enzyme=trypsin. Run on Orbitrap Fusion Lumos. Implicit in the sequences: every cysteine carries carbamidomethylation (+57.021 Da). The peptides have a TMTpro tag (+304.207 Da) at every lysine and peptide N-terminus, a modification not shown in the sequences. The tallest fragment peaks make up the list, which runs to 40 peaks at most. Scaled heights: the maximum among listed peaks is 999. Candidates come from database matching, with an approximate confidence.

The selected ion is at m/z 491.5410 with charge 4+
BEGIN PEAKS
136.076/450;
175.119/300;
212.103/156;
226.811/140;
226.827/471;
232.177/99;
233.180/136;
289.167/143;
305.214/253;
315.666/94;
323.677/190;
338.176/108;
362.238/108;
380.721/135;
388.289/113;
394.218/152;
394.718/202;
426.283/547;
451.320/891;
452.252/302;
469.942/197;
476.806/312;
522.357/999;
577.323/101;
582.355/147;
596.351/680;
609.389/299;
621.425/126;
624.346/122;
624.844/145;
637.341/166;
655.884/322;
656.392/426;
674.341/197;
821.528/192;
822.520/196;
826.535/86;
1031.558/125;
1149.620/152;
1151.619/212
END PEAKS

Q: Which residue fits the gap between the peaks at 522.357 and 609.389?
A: The peaks are 87.032 apart, matching serine (S) with residue mass 87.032.

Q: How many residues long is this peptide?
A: It contains 10 residues.

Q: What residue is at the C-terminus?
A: Lysine, K.

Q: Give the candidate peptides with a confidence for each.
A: GGKEPNYSAK (prob. 0.99)

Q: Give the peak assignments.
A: 136.076 = immonium Y, 305.214 = tag ion, 362.238 = b1, 426.283 = b3++, 451.320 = y1, 522.357 = y2, 596.351 = b6++, 609.389 = y3

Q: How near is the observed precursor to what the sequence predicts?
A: Theoretical m/z = 491.5412, thus error = -0.4 ppm.

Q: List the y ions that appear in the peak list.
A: y1, y2 and y3.

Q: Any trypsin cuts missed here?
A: The sequence shows 1: after K3.

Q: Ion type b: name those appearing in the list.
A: b1, b3 and b6.